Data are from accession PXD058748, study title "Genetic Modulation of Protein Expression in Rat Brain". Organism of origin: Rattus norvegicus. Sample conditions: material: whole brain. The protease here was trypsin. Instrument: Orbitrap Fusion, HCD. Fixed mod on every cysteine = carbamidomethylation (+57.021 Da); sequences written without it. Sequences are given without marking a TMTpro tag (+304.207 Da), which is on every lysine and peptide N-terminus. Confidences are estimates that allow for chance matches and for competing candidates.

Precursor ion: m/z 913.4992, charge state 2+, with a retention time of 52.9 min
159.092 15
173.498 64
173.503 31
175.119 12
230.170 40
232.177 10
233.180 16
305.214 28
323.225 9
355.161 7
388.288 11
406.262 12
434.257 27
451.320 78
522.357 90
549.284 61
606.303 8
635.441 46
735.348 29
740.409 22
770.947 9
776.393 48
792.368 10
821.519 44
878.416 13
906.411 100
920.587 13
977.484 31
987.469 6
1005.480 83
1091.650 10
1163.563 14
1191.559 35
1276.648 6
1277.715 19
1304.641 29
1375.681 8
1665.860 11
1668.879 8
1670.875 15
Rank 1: EDGEGNVWIAK (99%)
Share of listed intensity explained: 72%
Protein's organism: Rattus norvegicus
Observed mass: 1824.984 Da
Peak annotations: 159.092 -> immonium W, 305.214 -> tag ion, 406.262 -> a1, 434.257 -> b1, 451.320 -> y1, 522.357 -> y2, 549.284 -> b2, 606.303 -> b3, 635.441 -> y3, 735.348 -> b4, 792.368 -> b5, 821.519 -> y4, 878.416 -> a6, 906.411 -> b6, 920.587 -> y5, 977.484 -> a7, 987.469 -> b7-H2O, 1005.480 -> b7, 1091.650 -> y7, 1163.563 -> a8, 1191.559 -> b8, 1276.648 -> a9, 1277.715 -> y9, 1304.641 -> b9, 1375.681 -> b10